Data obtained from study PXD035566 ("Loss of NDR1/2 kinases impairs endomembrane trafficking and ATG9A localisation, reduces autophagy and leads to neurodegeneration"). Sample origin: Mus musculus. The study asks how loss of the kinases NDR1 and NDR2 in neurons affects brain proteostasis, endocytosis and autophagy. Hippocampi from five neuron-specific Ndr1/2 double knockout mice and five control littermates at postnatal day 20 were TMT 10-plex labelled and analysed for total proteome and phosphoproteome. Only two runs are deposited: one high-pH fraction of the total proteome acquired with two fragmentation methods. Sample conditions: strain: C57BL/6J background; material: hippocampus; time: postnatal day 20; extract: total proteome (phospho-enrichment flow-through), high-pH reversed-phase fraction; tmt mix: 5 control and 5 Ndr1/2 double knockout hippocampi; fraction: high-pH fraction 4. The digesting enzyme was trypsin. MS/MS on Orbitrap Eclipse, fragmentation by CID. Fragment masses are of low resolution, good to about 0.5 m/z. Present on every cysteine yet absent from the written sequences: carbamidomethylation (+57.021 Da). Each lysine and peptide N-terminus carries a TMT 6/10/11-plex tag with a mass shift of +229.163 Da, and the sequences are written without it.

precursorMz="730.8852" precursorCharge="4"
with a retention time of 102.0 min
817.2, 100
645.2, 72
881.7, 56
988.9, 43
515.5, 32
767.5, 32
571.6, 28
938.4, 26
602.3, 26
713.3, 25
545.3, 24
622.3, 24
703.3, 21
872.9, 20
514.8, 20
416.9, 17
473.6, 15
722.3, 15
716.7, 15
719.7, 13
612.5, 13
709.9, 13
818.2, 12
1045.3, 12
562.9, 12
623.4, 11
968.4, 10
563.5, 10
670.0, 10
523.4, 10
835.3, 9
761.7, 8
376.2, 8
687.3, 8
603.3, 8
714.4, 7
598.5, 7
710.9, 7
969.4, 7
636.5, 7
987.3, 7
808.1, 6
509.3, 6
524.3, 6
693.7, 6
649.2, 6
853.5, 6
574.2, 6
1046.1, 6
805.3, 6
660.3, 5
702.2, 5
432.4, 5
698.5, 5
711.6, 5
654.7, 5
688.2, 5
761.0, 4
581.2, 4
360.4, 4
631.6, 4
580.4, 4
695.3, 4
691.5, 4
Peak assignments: y15 2+ (817.2); y16 2+ (881.7); y17 2+ (938.4); y18 2+ (988.9); y19 2+ (1045.3); y21 3+ (767.5); b3 (509.3); b4 (622.3); b6 2+ (416.9); b7 2+ (473.6); b9 2+ (580.4); b10 2+ (645.2); y13 2+ or b5 (719.7); b4 M+1 (623.4)
Top hit: AAHLPLLTIEPPSDSSVDLSDRSDR (prob. 0.90)
Precursor error: -0.8 ppm | Share of listed intensity explained: 46% | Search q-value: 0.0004 | From protein: IQ motif and SEC7 domain-containing protein 2 (Iqsec2, Q5DU25) | Residues: 578-602 | Order not shown by the fragments: A1-H3, P5-L6, P11-R25